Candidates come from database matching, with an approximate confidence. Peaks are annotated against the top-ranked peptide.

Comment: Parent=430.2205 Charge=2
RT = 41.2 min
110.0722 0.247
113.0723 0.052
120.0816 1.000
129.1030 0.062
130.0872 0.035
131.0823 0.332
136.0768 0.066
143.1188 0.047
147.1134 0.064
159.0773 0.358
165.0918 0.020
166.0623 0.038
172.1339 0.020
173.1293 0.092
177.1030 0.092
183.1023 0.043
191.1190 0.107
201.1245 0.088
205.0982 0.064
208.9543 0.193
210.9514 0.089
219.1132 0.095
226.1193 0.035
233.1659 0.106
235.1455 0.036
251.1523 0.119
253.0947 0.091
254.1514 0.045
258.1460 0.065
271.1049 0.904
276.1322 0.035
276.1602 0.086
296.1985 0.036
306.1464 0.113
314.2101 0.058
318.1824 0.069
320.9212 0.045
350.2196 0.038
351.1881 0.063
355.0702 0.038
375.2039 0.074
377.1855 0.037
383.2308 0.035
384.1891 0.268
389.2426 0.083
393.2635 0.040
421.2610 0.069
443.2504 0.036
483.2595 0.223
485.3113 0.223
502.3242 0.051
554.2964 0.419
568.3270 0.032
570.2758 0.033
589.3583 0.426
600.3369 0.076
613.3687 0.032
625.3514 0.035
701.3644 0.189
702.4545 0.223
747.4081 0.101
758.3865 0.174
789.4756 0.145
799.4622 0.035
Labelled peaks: 271.1049 = y2+ +HD; 384.1891 = y3+ +I; 483.2595 = y4+ +V; 554.2964 = y5+ +A; 701.3644 = y6+ +F; 351.1881 = y6++; 758.3865 = y7+ +G; 159.0773 = b2+ +TG; 306.1464 = b3+ +F; 377.1855 = b4+ +A; 253.0947 = y2-H2O+; 131.0823 = a2+; 177.1030 = internal GF-CO; 191.1190 = internal FA-CO; 205.0982 = internal GF; 219.1132 = internal FA; 251.1523 = internal IH; 318.1824 = internal FAV; 350.2196 = internal VIH; 375.2039 = internal GFAV; 421.2610 = internal AVIH; 110.0722 = imm. H; 120.0816 = imm. F
Candidate: TGFAVIHD (confidence 0.99)
Modified residues: none
Elemental formula: C39H58N10O12
Calculated monoisotopic mass: 858.4236 Da
Precursor error: +3.3 ppm
Matched intensity: 62%
Source protein: Cyclin-dependent kinase 4 inhibitor C (CDKN2C, P42773)
Observed mass: 858.426 Da
Residues whose order the peaks leave open: H7-D8

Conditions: Material from Homo sapiens was analysed. Which fragmentation method? HCD.